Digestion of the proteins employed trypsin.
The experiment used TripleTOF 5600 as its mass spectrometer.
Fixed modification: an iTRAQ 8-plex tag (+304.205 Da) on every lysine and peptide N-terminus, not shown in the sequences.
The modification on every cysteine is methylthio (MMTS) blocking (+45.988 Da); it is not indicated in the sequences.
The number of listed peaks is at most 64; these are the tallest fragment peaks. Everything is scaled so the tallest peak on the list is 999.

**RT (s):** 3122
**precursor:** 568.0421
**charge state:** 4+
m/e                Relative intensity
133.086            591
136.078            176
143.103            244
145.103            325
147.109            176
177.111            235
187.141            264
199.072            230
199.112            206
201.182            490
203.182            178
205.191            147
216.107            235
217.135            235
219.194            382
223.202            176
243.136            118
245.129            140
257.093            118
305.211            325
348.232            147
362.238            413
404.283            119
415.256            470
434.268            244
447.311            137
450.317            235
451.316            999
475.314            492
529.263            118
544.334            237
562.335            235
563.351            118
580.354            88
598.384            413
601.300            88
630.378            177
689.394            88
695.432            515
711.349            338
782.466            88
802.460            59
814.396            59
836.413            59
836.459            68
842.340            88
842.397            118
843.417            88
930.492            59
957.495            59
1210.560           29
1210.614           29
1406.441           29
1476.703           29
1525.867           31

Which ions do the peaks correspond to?
ion	m/z
y1	451.316
y2	598.384
y3	695.432
y4	782.466
b1	362.238
b2	475.314
b4	711.349
b5	842.397
b3-H2O	544.334
intact tag	305.211

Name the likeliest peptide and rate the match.
GISCMNTTLSESPFK (very high)